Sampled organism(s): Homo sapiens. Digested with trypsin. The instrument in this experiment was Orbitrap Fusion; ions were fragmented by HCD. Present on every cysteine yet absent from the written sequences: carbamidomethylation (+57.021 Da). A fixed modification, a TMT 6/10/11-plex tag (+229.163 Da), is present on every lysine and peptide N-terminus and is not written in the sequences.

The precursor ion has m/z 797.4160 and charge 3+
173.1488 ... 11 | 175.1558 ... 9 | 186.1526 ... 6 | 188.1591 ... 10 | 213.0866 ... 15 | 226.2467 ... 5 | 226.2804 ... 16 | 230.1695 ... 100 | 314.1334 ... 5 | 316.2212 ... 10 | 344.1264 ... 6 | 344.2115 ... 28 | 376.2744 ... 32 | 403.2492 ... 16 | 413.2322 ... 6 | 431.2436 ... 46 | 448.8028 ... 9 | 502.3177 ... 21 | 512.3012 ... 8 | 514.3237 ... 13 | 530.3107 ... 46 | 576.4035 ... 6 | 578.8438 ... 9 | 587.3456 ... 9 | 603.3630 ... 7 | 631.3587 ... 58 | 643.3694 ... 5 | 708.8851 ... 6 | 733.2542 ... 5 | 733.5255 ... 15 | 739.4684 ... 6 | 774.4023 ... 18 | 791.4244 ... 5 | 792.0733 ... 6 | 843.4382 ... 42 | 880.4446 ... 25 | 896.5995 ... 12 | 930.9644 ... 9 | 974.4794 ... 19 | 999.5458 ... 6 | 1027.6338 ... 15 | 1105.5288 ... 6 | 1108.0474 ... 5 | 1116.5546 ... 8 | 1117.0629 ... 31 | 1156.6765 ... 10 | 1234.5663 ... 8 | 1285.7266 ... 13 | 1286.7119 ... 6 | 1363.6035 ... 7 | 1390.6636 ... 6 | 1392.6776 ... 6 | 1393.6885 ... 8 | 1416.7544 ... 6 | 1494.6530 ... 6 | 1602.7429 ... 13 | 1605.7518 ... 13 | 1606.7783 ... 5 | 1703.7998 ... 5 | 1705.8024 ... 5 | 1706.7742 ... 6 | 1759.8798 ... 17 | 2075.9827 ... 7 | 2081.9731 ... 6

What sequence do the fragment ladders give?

For precursor m/z 797.4160 and charge 3+: neutral mass 2389.226 Da.

Starting from water plus a proton (19.018), the y series reads from the C-terminus:
y1 376.2744: +357.2566 = K(+229.16)
y2 733.5255: +357.2511 = K(+229.16)
y3 896.5995: +163.0740 = Y
y4 1027.6338: +131.0343 = M
y5 1156.6765: +129.0427 = E
y6 1285.7266: +129.0501 = E
y7 1416.7544: +131.0278 = M
y? 1759.8798: +343.1254 = a stretch that the mass alone does not identify
From the final y ion to the full peptide (MH+): 630.35 = a stretch that the mass alone does not identify

b-ion series, N-terminus onward, starting at 1.007 (a proton):
b1 344.2115: +343.2042 = N with the terminal +229.16
b2 431.2436: +87.0321 = S
b3 530.3107: +99.0671 = V
b4 631.3587: +101.0480 = T
b6 843.4382: +212.0795 = possibly D + P
b7 974.4794: +131.0412 = M
b8 1105.5288: +131.0494 = M
b9 1234.5663: +129.0375 = E
b10 1363.6035: +129.0372 = E
b11 1494.6530: +131.0495 = M
Difference between MH+ less water and the last b ion: 877.57 = a stretch that the mass alone does not identify

These steps get as far as NSVT[212.0795]MMEEMYKK, leaving the gaps open.

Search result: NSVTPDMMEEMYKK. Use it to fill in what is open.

- PD: calculated 212.080, observed 212.0795
Its calculated mass is 2389.230 Da, and the precursor gives 2389.226.

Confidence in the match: 99%
Fragment matches: 213.0866 = internal-PD, 230.1695 = intact tag, 314.1334 = internal-TPD, 316.2212 = a1, 344.1264 = internal-PDM, 344.2115 = b1, 376.2744 = y1, 403.2492 = a2, 413.2322 = b2-H2O, 431.2436 = b2, 448.8028 = y3^2+, 502.3177 = a3, 512.3012 = b3-H2O, 514.3237 = y4^2+, 530.3107 = b3, 578.8438 = y5^2+, 603.3630 = a4, 631.3587 = b4, 643.3694 = y6^2+, 708.8851 = y7^2+, 733.2542 = internal-PDMMEE, 733.5255 = y2, 774.4023 = y8^2+, 791.4244 = precursor-H2O^3+, 843.4382 = b6, 880.4446 = y10^2+, 896.5995 = y3, 930.9644 = y11^2+, 974.4794 = b7, 1027.6338 = y4, 1105.5288 = b8, 1156.6765 = y5, 1234.5663 = b9, 1285.7266 = y6, 1363.6035 = b10, 1416.7544 = y7, 1494.6530 = b11, 1759.8798 = y10